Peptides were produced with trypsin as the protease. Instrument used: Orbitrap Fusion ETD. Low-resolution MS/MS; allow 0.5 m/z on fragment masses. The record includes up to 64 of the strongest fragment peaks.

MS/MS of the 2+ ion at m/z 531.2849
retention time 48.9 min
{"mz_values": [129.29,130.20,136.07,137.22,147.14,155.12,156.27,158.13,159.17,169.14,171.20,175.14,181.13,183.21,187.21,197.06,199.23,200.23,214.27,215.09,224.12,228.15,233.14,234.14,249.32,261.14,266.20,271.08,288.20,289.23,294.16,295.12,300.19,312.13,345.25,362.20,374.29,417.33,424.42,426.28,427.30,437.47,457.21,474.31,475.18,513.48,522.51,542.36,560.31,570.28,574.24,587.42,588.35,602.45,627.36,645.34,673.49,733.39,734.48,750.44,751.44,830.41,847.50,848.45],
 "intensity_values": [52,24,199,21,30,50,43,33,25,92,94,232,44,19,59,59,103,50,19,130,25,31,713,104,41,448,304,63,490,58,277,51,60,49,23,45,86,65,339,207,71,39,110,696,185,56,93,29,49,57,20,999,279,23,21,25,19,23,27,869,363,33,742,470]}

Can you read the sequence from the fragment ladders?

From precursor m/z 531.2849 and charge 2+, the neutral mass comes to 1060.555 Da.

y ladder from the C-terminus, baseline water + proton = 19.018:
y1 175.14: +156.12 = R
y2 288.20: +113.06 = L/I
y3 417.33: +129.13 = E
y4 474.31: +56.98 = G
y5 587.42: +113.11 = L/I
y6 750.44: +163.02 = Y
y7 847.50: +97.06 = P
From the final y ion to the whole peptide (MH+): 214.06 = a gap that may be D + V, or L/I + T (this step gives no order)

For the b series, read from the N-terminus and start from a proton (1.007):
b2 215.09: +214.08 = a gap that may be D + V, or L/I + T (this step gives no order)
b3 312.13: +97.04 = P
b5 588.35: +276.22 = a gap that may be E + F, or E + M(+15.99), or L/I + Y (this step gives no order)
b6 645.34: +56.99 = G
MH+ - H2O - last b ion: 398.21 = residues left unassigned

Sequence with mass gaps: (214.08 Da)PYLGELR. I and L are not distinguished.

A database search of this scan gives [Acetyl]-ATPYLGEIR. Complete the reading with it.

Gap 214.08 -> [Acetyl]-AT (214.095)
Its calculated mass is 1060.555 Da, and the precursor gives 1060.555.

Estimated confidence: very high, 99%
Peak assignments: y5+ (587.42), y6+ (750.44), y7+ (847.50), y4+ (474.31), y2+ (288.20), y7+ isotope (848.45), y6+ isotope (751.44), y7++ (424.42), b5+ (588.35), b3-H2O+ (294.16), y1+ (175.14), Imm-Y (136.07), b2+ (215.09), b4-H2O+ (457.21), precursor-H2O++ (522.51), y3+ (417.33), b2-H2O+ (197.06), a2+ (187.21), a5+ (560.31), b3+ (312.13), y7-NH3+ (830.41), y1-NH3+ (158.13), b6+ (645.34), y6-NH3+ (733.39), b6-H2O+ (627.36)